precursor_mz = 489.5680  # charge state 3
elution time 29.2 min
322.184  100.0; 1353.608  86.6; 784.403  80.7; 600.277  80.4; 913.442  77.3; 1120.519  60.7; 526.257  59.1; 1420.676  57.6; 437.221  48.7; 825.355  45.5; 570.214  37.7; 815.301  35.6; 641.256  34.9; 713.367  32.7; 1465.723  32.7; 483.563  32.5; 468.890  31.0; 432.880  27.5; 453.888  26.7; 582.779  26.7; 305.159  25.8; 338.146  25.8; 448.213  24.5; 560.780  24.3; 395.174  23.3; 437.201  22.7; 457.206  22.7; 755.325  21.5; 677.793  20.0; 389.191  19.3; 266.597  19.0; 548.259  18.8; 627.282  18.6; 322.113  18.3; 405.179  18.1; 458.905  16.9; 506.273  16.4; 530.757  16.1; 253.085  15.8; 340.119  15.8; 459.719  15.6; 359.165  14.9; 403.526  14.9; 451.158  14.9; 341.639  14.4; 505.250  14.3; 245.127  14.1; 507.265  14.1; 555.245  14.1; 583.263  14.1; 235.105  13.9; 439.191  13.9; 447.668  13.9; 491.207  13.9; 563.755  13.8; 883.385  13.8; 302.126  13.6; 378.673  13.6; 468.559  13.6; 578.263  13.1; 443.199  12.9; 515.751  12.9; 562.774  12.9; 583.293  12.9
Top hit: ITSDHEAIYDFR
Conf.: 99%
PTMs: none | Explained intensity: 37% | Bond coverage: 8 of 11 | Protein's organism: Caulobacter vibrioides | Peptide ends: one end was not made by the enzyme
Peak identities: y2 at 322.184; y11 at 1353.608; y6 at 784.403; y4 at 600.277; y7 at 913.442; y3 at 437.221; y5 at 713.367; precursor-18^3 at 483.563; y2-17 at 305.159; HEA internal at 338.146; y7-18^2 at 448.213; y9^2 at 583.263; b9^2 at 515.751

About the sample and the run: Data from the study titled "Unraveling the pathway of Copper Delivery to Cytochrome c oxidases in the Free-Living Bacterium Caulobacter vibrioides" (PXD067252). This one is from Caulobacter vibrioides NA1000. Digestion was done with trypsin. Mass spectrometer: timsTOF Pro.